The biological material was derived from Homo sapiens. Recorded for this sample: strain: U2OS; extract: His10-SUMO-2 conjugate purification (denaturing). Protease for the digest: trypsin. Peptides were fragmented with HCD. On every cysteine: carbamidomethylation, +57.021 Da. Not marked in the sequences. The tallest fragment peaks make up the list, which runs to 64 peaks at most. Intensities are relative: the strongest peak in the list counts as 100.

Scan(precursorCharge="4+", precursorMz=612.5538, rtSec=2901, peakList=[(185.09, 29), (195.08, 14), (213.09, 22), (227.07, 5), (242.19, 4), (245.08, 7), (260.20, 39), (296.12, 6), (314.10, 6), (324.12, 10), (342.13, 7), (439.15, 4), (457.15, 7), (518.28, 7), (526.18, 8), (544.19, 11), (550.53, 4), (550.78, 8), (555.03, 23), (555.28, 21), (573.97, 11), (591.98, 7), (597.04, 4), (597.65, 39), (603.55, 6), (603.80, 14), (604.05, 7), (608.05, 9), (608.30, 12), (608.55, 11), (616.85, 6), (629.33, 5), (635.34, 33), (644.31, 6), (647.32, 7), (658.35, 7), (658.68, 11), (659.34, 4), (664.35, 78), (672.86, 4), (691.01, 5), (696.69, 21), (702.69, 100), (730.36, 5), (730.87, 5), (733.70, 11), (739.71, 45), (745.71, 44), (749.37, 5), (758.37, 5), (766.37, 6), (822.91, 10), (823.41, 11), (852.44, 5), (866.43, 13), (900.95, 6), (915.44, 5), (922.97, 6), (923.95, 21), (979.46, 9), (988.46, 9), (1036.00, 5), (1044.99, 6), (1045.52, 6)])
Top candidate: (-17.03)-QTEDSLASERDRLTSKEEELK (99%)
Modified residues: cyclisation to pyroglutamate on the N-terminus; Chemical formula: C100H167N29O42; Calculated mass: 2446.1823 Da; Cleavages seen: 10 of 20; From protein: Kinectin (KTN1, Q86UP2); Protein's organism: Homo sapiens; Order not fixed by the main ion series: Q1-T2, S8-D11, R12-K16, L20-K21
What each peak is: {"y18^3+": 702.69, "y17^3+": 664.35, "y19^3+": 745.71, "y2": 260.20, "y15^3+": 597.65, "y16^3+": 635.34, "a2": 185.09, "b2": 213.09, "b2-H2O": 195.08, "precursor-NH3^4+": 608.30, "y14^3+": 573.97, "b5": 544.19, "precursor-NH3^4+ iso1": 608.55, "b3-H2O": 324.12, "precursor-H2O^4+": 608.05, "b5-H2O": 526.18, "b4": 457.15, "y4": 518.28, "b3": 342.13, "y5": 647.32, "internal ED": 245.08, "y10^2+": 616.85, "internal ED-H2O": 227.07, "b4-H2O": 439.15, "y2-H2O": 242.19}